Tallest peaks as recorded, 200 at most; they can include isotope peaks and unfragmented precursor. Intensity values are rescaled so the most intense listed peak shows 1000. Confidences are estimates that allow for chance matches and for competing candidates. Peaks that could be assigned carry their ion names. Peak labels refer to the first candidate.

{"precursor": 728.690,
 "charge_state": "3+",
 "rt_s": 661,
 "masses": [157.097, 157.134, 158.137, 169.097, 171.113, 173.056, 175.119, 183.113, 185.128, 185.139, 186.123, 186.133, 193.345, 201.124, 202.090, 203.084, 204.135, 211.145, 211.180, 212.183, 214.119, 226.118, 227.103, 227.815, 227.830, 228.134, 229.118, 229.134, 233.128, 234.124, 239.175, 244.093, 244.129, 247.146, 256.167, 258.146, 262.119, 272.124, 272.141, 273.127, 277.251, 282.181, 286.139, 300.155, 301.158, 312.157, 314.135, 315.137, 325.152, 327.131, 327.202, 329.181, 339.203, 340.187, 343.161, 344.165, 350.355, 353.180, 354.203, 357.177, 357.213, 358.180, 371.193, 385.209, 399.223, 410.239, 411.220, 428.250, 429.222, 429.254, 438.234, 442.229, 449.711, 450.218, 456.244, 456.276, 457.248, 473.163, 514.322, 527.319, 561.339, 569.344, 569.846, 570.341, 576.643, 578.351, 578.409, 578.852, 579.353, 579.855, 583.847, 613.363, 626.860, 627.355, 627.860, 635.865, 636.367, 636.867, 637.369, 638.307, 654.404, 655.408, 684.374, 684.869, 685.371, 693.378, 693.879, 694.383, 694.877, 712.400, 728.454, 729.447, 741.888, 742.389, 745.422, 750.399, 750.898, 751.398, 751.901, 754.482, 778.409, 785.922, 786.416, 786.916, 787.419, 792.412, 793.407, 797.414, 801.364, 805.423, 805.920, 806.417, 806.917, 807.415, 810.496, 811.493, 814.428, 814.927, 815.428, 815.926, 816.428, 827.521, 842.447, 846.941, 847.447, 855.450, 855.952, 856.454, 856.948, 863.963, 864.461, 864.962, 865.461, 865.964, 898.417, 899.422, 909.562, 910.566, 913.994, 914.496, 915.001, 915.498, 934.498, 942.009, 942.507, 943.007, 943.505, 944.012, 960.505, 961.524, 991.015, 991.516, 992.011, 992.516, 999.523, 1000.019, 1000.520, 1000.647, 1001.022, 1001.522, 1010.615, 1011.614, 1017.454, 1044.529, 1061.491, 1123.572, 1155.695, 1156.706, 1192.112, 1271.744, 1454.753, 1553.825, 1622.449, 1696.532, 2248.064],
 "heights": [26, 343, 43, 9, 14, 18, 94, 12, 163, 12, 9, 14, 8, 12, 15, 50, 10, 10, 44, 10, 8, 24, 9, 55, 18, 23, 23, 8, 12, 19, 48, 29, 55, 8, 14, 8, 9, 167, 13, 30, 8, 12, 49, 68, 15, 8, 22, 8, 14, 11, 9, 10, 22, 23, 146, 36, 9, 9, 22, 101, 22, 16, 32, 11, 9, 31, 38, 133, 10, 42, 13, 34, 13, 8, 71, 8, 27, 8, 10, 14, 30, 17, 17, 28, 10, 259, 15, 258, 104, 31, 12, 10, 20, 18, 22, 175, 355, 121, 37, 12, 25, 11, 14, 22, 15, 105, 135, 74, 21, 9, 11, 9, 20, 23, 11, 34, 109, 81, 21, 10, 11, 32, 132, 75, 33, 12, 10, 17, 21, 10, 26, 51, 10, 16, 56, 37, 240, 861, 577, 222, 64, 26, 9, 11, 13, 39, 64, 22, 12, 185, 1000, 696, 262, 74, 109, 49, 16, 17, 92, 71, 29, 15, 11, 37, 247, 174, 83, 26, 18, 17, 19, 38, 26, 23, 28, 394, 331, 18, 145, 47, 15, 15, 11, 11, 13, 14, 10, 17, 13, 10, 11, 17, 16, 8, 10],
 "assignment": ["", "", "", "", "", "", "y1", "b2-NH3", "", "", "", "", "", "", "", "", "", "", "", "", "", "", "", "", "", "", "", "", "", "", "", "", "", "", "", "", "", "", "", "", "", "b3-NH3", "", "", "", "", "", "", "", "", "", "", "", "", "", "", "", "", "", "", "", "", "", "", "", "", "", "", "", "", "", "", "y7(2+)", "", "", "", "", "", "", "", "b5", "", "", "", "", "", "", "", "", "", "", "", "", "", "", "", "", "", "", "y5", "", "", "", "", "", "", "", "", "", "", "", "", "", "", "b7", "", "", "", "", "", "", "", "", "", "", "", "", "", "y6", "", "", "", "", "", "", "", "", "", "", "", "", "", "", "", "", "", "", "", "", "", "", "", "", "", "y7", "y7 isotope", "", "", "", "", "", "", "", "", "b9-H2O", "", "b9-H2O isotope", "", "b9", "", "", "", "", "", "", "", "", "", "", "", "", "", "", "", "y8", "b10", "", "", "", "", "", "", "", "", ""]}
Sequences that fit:
1. KAVVYPSTNYYPYGWGYR (90%)
Modifications: none
Chemical formula: C106H142N24O27
Calculated monoisotopic mass: 2183.0476 Da
Intensity explained: 6%
Backbone bonds with an ion: 8 of 17
Neutral mass: 2183.048 Da
Looks chimeric with: ALDGVVGANDDQTVGVNILRR [z=3] - 185.13 (b2); 300.16 (b3); 357.18 (b4); 456.24 (b5); 797.41 (b9); 827.52 (y7); 1155.70 (y10)

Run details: Proteins were digested with trypsin. Measured on Orbitrap Exploris 240.